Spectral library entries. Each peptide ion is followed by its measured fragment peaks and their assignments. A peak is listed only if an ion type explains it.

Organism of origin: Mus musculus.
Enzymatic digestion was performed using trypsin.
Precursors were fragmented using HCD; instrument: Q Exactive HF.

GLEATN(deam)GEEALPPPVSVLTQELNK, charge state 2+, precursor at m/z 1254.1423
129.102; I=31 "y1-H2O"
147.112; I=45 "y1"
171.112; I=56 "b2"
201.086; I=35 "EA internal"
258.109; I=28 "QE internal"
298.101; I=61 "GEE-H2O internal"
302.096; I=36 "N(deam)GE internal"
316.112; I=153 "GEE internal"
472.235; I=36 "b5"
644.297; I=29 "b7"
732.382; I=31 "y6"
884.353; I=30 "b9-H2O"
902.368; I=33 "b9"
973.415; I=36 "b10"
1031.572; I=40 "y9"
1068.464; I=38 "b11-H2O"
1227.682; I=53 "y11"
1324.737; I=120 "y12"
1377.680; I=32 "b14"
1404.774; I=61 "y13-NH3"
1421.794; I=999 "y13"
Match confidence: 90%

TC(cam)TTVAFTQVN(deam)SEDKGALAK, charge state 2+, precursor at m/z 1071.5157
129.102; I=873 "y1-H2O"
130.085; I=249 "y1-NH3"
147.112; I=249 "y1"
218.150; I=124 "y2"
262.084; I=665 "b2"
345.125; I=184 "b3-H2O"
446.169; I=720 "b4-H2O"
464.177; I=135 "b4"
545.238; I=478 "b5-H2O"
587.382; I=482 "y6"
616.272; I=211 "b6-H2O"
901.449; I=139 "y9-NH3"
918.477; I=847 "y9"
1033.513; I=999 "y10"
1132.579; I=250 "y11"
1361.679; I=506 "y13"
1508.733; I=454 "y14"
1579.771; I=779 "y15"
Match confidence: 99%

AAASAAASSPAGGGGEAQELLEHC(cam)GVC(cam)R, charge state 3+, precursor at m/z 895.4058
143.081; I=381 "b2"
159.076; I=199 "AS internal"
169.097; I=350 "PA internal"
175.118; I=554 "y1"
185.091; I=112 "SP internal"
212.102; I=519 "AAS-H2O internal"
214.117; I=455 "b3"
230.113; I=568 "AAS internal"
256.129; I=341 "SPA internal"
283.139; I=999 "b4-H2O"
301.148; I=652 "b4"
335.147; I=119 "y2"
343.159; I=103 "ASSP internal"
354.176; I=828 "b5-H2O"
372.185; I=593 "b5"
425.211; I=601 "b6-H2O"
434.216; I=103 "y3"
443.225; I=379 "b6"
491.236; I=144 "y4"
514.257; I=128 "b7"
651.270; I=380 "y5"
788.324; I=598 "y6"
914.898; I=127 "y17++"
915.403; I=181 "y17++ iso1"
917.371; I=420 "y7"
998.939; I=693 "y19++"
1030.455; I=172 "y8"
1042.462; I=191 "y20++"
1085.985; I=118 "y21++"
1143.526; I=354 "y9"
1272.576; I=213 "y10"
1400.655; I=119 "y11"
1471.679; I=144 "y12"
Match confidence: 99%

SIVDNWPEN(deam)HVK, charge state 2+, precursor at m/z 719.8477
129.102; I=271 "y1-H2O"
130.086; I=137 "y1-NH3"
147.112; I=235 "y1"
159.092; I=143 "immonium W"
173.128; I=999 "a2"
201.123; I=579 "b2"
209.139; I=40 "HV-CO internal"
215.100; I=57 "VD internal"
230.077; I=32 "DN internal"
237.133; I=83 "HV internal"
246.181; I=66 "y2"
300.190; I=36 "b3"
329.145; I=134 "VDN internal"
383.239; I=297 "y3"
479.187; I=135 "PEN(deam)H internal"
480.257; I=38 "y4-H2O"
498.266; I=185 "y4"
578.257; I=114 "PEN(deam)HV internal"
698.309; I=28 "b6-NH3"
706.352; I=174 "y6-H2O"
711.336; I=27 "precursor-NH3++"
715.336; I=31 "b6"
724.359; I=612 "y6"
910.437; I=97 "y7"
1024.476; I=78 "y8"
1139.511; I=128 "y9"
1220.571; I=31 "y10-H2O"
1238.575; I=101 "y10"
Match confidence: 99%